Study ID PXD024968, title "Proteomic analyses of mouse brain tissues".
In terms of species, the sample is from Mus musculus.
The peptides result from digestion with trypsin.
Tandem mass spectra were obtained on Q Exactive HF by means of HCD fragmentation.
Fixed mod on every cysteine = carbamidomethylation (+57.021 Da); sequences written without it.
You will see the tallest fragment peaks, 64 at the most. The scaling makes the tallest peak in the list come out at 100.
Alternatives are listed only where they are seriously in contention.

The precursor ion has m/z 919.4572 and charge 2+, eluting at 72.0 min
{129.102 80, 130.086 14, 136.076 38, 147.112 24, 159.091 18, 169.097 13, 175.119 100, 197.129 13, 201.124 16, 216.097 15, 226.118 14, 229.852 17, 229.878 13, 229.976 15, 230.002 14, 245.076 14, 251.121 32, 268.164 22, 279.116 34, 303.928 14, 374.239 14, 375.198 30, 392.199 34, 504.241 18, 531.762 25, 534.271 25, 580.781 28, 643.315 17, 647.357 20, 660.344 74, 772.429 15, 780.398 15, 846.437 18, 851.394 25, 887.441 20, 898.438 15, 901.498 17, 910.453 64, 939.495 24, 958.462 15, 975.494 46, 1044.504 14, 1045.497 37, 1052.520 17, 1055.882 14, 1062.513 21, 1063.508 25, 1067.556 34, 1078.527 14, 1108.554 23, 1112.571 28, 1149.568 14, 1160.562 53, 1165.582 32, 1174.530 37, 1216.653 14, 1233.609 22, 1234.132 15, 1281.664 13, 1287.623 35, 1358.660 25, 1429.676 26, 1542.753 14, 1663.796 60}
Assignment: MFLAALESSLDREAER (99%)
Mods: none; Formula: C78H128N22O27S; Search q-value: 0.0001; Organism: Mus musculus; Precursor neutral mass: 1836.900 Da
Peak identities:
- 175.119: y1
- 201.124: int. SL
- 251.121: a2
- 279.116: b2
- 375.198: y3
- 392.199: b3
- 504.241: y4
- 531.762: y9^2+
- 534.271: b5
- 643.315: y5-NH3
- 647.357: b6
- 660.344: y5
- 780.398: y14^2+
- 910.453: parent-H2O^2+
- 958.462: y8-NH3
- 1044.504: y9-H2O
- 1045.497: y9-NH3
- 1062.513: y9
- 1063.508: y9 13C
- 1160.562: b11-H2O
- 1174.530: y10-NH3
- 1287.623: y11-NH3
- 1358.660: y12-NH3
- 1663.796: b15